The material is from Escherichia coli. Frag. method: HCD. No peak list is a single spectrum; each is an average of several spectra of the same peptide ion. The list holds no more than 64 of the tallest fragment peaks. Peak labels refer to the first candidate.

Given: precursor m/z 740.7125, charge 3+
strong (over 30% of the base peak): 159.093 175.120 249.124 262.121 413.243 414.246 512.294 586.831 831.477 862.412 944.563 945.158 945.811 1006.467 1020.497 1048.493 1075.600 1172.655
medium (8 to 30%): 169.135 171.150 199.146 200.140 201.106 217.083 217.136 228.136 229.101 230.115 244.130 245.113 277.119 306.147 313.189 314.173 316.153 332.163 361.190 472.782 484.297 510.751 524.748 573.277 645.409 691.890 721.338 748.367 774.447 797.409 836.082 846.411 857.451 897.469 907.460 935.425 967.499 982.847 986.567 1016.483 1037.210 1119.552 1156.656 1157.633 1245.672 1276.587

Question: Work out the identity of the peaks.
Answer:
mz,ion
175.120,y(1)
645.409,y(5)
774.447,y(6)
831.477,y(7)
944.563,y(8)
472.782,y(8)^2+
1075.600,y(9)
1172.655,y(10)
586.831,y(10)^2+
748.367,b(6)
862.412,b(7)
1048.493,b(8)
524.748,b(8)^2+
573.277,b(9)^2+
1276.587,b(10)
1020.497,a(8)
200.140,internal-LN-CO
201.106,internal-PM-CO
228.136,internal-LN
229.101,internal-PM
314.173,internal-EAL
159.093,immonium W

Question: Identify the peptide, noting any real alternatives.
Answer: YDREALNWPMIGEQLTKR
How sure: secure, 99%

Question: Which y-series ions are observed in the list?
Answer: y1, y5, y6, y7, y8, y9 and y10.

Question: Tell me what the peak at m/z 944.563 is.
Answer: mz=944.563; ion=y(8); description=the last 8 residues (IGEQLTKR), charge 1+